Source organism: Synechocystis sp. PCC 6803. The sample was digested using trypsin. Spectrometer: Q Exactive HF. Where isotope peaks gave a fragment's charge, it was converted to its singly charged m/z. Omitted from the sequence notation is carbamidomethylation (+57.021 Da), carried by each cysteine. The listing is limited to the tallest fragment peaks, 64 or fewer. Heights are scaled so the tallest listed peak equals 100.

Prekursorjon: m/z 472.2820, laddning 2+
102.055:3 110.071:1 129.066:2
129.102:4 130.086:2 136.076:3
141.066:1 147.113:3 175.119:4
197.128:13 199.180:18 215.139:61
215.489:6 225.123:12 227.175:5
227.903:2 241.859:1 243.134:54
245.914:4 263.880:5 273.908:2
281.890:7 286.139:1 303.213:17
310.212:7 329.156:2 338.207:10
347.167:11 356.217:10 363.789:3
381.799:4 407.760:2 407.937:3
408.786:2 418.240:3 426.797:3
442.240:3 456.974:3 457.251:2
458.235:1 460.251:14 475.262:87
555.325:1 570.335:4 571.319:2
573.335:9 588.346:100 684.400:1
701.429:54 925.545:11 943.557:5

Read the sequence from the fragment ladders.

The precursor at m/z 472.2820 with charge 2+ has a neutral mass of 942.549 Da.

The y series is read from the C-terminus and starts from water plus a proton (19.018):
y1 147.113: +128.095 = K
y2 303.213: +156.100 = R
y3 418.240: +115.027 = D
y4 475.262: +57.022 = G
y5 588.346: +113.084 = L/I
y6 701.429: +113.083 = L/I
Step from the final y ion to the whole peptide (MH+): 242.13 = perhaps E + L/I, or K + N (order unknown)

b ions, from the N-terminus, starting at a proton (1.007):
b2 243.134: +242.127 = perhaps E + L/I, or K + N (order unknown)
b3 356.217: +113.083 = L/I

Putting the steps together: [242.127]LLGDRK. This is not a full sequence. L = Leu or Ile.

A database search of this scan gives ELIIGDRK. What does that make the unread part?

EL weighs 242.127, for the gap of 242.127.
Calculated mass 942.550 Da; observed 942.549 Da.

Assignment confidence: almost certain, 99%
Peak labels: y5 = 588.35; y4 = 475.26; a2 = 215.14; y6 = 701.43; b2 = 243.13; LI-CO internal = 199.18; y2 = 303.21; b2-H2O = 225.12; b3-H2O = 338.21; b3 = 356.22; LI internal = 227.18; precursor = 943.56; y1-H2O = 129.10; y5-H2O = 570.34; y3 = 418.24; a1 = 102.06; IGDR internal = 442.24; y1 = 147.11; y7^2 = 407.76; y5-NH3 = 571.32; y4-H2O = 457.25; GDR internal = 329.16; y1-NH3 = 130.09; IGD internal = 286.14; y4-NH3 = 458.24; y6-NH3 = 684.40